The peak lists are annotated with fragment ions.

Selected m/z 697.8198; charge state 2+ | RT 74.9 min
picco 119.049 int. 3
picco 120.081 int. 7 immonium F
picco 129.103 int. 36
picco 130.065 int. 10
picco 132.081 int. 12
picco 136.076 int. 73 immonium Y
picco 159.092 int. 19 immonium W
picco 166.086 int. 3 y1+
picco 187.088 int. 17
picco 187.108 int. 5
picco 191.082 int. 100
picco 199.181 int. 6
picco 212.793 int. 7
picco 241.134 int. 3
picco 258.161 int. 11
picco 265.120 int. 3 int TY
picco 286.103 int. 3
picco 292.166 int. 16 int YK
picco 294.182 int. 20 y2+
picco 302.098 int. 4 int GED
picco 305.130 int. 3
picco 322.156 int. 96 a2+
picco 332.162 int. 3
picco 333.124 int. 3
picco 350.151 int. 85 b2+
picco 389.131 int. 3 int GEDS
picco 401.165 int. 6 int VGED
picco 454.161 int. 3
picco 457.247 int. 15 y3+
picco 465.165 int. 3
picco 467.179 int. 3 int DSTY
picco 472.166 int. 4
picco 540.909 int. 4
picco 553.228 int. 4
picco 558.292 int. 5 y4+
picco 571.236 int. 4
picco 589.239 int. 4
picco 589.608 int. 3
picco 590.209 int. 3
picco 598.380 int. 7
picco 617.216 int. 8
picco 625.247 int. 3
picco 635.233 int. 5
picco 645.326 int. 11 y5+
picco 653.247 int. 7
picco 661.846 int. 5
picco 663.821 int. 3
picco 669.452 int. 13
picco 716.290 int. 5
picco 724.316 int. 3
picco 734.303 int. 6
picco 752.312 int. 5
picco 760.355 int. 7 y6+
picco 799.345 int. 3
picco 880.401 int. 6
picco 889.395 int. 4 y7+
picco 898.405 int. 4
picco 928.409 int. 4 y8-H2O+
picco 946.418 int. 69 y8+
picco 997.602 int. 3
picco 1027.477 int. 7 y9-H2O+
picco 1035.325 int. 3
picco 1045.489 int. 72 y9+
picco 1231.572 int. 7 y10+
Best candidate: YWVGEDSTYKF 99%
Modifications: none
Error: +4.3 ppm
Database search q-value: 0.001
Protein's organism: Homo sapiens
Neutral mass: 1393.625 Da
Residues the ladder does not order: none

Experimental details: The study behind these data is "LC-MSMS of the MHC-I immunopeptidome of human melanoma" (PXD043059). Material from Homo sapiens was analysed. Sample details: extract: MHC class I immunoprecipitated peptides. Prep note: protease digestion skipped. The instrument was orbitrap.